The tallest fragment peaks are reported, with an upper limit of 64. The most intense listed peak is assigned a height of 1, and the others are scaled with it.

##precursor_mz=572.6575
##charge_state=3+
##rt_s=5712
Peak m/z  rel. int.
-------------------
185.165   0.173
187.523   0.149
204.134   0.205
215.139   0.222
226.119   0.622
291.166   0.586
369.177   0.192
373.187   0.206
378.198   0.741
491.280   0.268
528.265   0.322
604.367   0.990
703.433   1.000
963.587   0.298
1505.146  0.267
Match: IEEGVPQFLVLISSGK
Estimated confidence: 0.99
Calculated monoisotopic mass: 1714.9505 Da | Backbone bonds with an ion: 8 of 15 | Taxon: Mus musculus | Neutral mass: 1714.951 Da
Ions assigned: 204.134 y_2 | 215.139 a_2 | 226.119 int(PQ) | 291.166 y_3 | 373.187 int(PQF) | 378.198 y_4 | 491.280 y_5 | 528.265 b_5 | 604.367 y_6 | 703.433 y_7 | 963.587 y_9

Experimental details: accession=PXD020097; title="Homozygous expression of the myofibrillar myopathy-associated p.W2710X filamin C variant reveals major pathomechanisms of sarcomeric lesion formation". The sample comes from Mus musculus. enzyme=trypsin. The experiment used Q Exactive as its mass spectrometer.